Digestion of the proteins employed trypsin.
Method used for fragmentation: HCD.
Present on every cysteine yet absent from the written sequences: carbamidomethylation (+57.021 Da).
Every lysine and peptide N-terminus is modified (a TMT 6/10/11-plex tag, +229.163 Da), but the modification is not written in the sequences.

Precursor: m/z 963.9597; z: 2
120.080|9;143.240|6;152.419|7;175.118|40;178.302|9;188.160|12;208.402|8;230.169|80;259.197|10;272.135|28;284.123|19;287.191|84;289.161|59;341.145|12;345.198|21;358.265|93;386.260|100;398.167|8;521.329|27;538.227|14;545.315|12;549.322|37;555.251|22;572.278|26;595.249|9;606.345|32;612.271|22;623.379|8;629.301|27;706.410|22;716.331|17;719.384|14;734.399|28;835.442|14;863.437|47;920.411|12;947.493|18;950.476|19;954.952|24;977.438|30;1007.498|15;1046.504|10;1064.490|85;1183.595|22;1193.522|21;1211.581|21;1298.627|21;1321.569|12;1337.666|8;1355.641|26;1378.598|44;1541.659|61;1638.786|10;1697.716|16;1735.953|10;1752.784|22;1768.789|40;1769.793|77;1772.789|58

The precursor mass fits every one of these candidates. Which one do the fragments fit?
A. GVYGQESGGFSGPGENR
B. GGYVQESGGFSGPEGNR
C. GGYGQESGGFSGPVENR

A (GVYGQESGGFSGPGENR).

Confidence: 0.99
Fragment ions: F immonium = 120.080, y1 = 175.118, intact tag = 230.169, a1 = 259.197, y2-NH3 = 272.135, internal PGE = 284.123, b1 = 287.191, y2 = 289.161, internal GPGE = 341.145, a2 = 358.265, b2 = 386.260, internal PGEN = 398.167, a3 = 521.329, b3 = 549.322, y5-NH3 = 555.251, y5 = 572.278, b4 = 606.345, y6-NH3 = 612.271, y6 = 629.301, a5 = 706.410, y7 = 716.331, b5 = 734.399, b6 = 863.437, y9 = 920.411, b7 = 950.476, parent-H2O^2 = 954.952, y10 = 977.438, b8 = 1007.498, b9-H2O = 1046.504, y11 = 1064.490, a10 = 1183.595, y12 = 1193.522, b10 = 1211.581, b11 = 1298.627, y13 = 1321.569, b12 = 1355.641, y14 = 1378.598, y15 = 1541.659, b15 = 1638.786, b16 = 1752.784